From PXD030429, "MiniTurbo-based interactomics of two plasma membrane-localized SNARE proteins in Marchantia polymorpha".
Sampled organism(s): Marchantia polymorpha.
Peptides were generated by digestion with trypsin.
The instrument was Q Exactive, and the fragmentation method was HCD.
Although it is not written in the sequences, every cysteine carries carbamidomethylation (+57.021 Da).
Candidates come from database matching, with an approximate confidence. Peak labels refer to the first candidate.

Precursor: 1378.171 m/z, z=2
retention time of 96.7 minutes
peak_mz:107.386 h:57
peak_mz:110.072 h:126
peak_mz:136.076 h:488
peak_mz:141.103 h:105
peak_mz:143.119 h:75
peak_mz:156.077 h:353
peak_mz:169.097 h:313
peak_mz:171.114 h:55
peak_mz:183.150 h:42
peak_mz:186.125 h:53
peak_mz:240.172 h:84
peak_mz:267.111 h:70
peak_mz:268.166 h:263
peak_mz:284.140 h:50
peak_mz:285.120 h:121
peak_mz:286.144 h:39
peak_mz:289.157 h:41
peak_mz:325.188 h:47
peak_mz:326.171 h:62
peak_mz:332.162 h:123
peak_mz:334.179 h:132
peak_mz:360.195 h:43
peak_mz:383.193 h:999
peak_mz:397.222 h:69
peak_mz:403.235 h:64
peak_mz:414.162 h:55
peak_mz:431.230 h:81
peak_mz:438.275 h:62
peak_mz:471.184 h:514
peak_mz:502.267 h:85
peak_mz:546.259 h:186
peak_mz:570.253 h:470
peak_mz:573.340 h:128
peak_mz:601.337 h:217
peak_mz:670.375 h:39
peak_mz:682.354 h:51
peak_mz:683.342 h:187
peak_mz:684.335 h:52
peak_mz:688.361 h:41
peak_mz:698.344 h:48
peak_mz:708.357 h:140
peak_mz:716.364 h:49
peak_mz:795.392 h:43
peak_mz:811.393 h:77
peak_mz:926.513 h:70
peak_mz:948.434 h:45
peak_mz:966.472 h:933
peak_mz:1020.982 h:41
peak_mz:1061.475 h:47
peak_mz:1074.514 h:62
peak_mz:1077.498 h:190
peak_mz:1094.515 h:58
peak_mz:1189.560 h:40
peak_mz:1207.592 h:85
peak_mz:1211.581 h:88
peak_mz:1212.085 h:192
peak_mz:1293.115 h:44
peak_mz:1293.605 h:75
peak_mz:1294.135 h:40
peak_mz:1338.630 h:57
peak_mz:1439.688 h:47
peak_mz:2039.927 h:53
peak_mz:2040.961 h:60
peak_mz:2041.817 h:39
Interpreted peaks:
  156.08 y1
  285.12 y2
  414.16 y3
  471.18 y4
  570.25 y5
  683.34 y6
  966.47 y8
  1094.52 y9
  1207.59 y10
  1338.63 y11
  1439.69 y12
  1211.58 y22^2
  1293.12 y23^2
  171.11 b2
  334.18 b3
  431.23 b4
  502.27 b5
  601.34 b6
  716.36 b7
  926.51 b9
  267.11 y2-H2O
  1077.50 y9-NH3
  698.34 b7-H2O
  795.39 b8-H2O
  143.12 a2
  403.24 a4
  573.34 a6
  141.10 internal PA-CO
  169.10 internal PA
  268.17 internal PAV
  284.14 internal PW
  326.17 internal DPL
  332.16 internal YPA
  383.19 internal PAVD
  397.22 internal PWI
  682.35 internal PWIVGE
  110.07 immonium H
  136.08 immonium Y
  1212.09 y22^2 13C
Putative peptide: GIYPAVDPLDSTSTMLQPWIVGEEH (confidence 99%)
PTMs: none; Calculated mass: 2754.3211 Da; Backbone bonds with an ion: 18 of 24; Species: Marchantia polymorpha